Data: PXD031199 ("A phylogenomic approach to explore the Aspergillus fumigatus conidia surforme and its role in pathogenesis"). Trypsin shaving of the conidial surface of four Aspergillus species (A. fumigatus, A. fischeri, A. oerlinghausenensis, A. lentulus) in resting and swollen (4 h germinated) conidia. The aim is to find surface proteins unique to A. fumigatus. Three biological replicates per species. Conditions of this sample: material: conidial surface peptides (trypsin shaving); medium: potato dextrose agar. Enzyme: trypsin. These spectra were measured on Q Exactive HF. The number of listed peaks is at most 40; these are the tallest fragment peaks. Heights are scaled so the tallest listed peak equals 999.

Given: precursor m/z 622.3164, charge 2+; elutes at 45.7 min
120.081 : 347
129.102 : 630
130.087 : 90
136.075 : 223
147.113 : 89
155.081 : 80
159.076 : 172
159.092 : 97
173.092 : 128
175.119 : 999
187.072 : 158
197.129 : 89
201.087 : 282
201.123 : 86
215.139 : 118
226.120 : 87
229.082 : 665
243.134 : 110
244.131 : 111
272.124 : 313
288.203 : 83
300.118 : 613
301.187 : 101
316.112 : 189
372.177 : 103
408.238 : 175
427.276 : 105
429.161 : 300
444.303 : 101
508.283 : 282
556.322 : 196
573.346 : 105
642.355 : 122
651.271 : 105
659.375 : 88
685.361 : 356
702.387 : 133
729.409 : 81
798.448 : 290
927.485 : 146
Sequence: [Acetyl]-ADAELEEIRR (prob. 99%)
Modified residues: acetylation on the N-terminus
Molecular formula: C51H86N16O20
Precursor error: -1.8 ppm
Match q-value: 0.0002
Residues the ladder does not order: A1-D2, I8-R9
Labelled peaks:
ion	m/z
y1	175.119
y3	444.303
y4	573.346
y5	702.387
y6^2	408.238
y8^2	508.283
b2	229.082
b3	300.118
b4	429.161
y3-NH3	427.276
y4-NH3	556.322
y5-NH3	685.361
y6-NH3	798.448
y7-NH3	927.485
a2	201.087
a3	272.124
internal-DA-CO	159.076
internal-DA	187.072
internal-EL-CO	215.139
internal-EL	243.134
internal-DAE	316.112
internal-ELE	372.177